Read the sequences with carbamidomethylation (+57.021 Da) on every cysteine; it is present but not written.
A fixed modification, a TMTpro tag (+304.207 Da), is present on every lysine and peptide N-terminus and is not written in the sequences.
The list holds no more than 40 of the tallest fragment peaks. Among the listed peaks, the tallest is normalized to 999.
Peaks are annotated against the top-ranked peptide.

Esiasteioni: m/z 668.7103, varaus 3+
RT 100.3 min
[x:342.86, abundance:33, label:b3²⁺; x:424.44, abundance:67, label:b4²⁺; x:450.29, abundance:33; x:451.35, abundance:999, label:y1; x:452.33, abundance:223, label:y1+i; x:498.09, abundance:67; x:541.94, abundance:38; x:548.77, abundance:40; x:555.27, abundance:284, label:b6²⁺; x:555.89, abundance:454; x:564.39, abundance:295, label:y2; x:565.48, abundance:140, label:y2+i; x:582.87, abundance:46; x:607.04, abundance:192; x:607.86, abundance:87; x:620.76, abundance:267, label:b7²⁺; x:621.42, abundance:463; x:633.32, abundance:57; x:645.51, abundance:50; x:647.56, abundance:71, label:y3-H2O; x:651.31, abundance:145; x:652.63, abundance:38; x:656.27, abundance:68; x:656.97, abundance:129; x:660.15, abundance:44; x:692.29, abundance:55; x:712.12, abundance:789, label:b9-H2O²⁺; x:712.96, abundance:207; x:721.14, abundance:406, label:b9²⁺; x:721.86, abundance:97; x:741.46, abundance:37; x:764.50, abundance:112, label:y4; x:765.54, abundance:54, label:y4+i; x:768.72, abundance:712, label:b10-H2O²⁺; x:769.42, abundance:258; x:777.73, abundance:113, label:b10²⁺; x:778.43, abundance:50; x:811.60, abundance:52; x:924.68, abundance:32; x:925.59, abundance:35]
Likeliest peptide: EHLYFDMVTIK
Reliability: 0.99
Mods: only the fixed ones
Calculated mass: 2003.1047 Da
Mass error: +2.2 ppm
Precursor neutral mass: 2003.109 Da
Order not fixed by the main ion series: E1-L3, F5-D6, V8-T9

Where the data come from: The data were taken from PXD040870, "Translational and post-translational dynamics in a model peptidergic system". Sample source (organism): Rattus norvegicus. Proteome and phosphoproteome of rat supraoptic nucleus (neuronal cell bodies) and neurointermediate lobe (axonal terminals) were compared between control rats and rats water-deprived for 48 hours. Samples were TMTpro 16-plex labelled, pooled and fractionated by high pH reversed-phase chromatography before LC-MS/MS. Experimental condition: strain: Sprague Dawley; material: supraoptic nucleus (neuronal cell bodies); group: treatments mixed within TMT plex: control and 48 h water deprivation; fraction: 13. The enzyme used for digestion was trypsin. Acquisition details: instrument Orbitrap Fusion Lumos, fragmentation CID. The fragment scans are low resolution (about ±0.5 m/z).